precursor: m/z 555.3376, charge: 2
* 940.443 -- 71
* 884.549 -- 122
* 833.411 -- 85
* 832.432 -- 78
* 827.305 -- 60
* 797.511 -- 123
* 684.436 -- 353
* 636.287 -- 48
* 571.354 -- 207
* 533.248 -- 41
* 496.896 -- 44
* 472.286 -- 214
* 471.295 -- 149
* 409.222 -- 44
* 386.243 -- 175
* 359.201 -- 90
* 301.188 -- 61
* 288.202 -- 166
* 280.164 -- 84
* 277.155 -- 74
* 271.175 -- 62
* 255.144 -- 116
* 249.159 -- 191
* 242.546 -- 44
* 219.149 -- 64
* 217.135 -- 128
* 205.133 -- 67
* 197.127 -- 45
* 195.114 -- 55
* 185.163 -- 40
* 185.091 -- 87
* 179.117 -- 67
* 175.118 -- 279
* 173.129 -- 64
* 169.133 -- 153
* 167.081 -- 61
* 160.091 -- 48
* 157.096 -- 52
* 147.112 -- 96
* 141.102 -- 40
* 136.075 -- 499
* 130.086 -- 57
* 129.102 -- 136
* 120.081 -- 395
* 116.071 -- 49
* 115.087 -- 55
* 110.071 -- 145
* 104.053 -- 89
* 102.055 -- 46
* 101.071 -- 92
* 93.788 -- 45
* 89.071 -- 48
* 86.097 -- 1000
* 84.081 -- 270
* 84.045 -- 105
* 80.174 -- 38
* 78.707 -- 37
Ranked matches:
* AGPSLLVLSPR (99%)
Modified residues: none | Chemical formula: C50H88N14O14 | Theoretical neutral mass: 1108.6604 Da | Mass error: +0.2 ppm | Share of listed intensity explained: 36% | Bond coverage: 7 of 10 | Protein: Unconventional myosin-XVIIIa (Myo18a, D3ZFD0) | Protein's organism: Rattus norvegicus | Measured neutral mass: 1108.661 Da | Cleavage: one end was not made by the enzyme | Order taken from the database: A1-P3, S9-P10
Assignments:
ion	m/z
L/I immonium	86.097
a2	101.071
y1	175.118
y2-NH3	255.144
y3	359.201
y4	472.286
y5	571.354
y6	684.436
y7	797.511
y8	884.549

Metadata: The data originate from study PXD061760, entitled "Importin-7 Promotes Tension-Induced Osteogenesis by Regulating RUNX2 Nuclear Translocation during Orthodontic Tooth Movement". Sample: Rattus norvegicus. Conditions of this sample: material: bone marrow mesenchymal stem cells (lysate); pull-down: IgG control; extract: immunoprecipitate. Digestion enzyme: trypsin. The mass spectrometer was Q Exactive. Charge deconvolution was applied to those fragments whose charge was readable.